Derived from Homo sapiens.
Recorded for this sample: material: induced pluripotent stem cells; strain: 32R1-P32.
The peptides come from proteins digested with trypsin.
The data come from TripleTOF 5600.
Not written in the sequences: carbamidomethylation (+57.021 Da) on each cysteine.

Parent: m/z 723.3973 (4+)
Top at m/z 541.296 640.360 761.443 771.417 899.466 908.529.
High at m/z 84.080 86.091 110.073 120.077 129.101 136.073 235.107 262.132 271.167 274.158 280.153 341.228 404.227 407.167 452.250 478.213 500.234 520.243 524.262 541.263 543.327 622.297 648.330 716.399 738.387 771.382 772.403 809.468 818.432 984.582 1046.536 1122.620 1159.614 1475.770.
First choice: KYENILKLAQTLSTQLFQMVHTQR
Assignment confidence: 90%
Modified residues: none
Elemental formula: C129H212N36O37S
Explained intensity: 46%
Bonds covered: 9 of 23
Protein match: Arfaptin-1 (ARFIP1, P53367)
Position in protein: 171-194
Measured neutral mass: 2889.560 Da
Annotation:
m/z 404.227: y3
m/z 541.296: y4
m/z 640.360: y5
m/z 771.382: y6
m/z 899.466: y7
m/z 1046.536: y8
m/z 1159.614: y9
m/z 1475.770: y12
m/z 738.387: y12 2+
m/z 648.330: b5
m/z 524.262: y4-NH3
m/z 274.158: b2-H2O
m/z 984.582: b8-H2O
m/z 520.243: int YENI
m/z 84.080: imm(K-NH3)
m/z 110.073: imm(H)
m/z 136.073: imm(Y)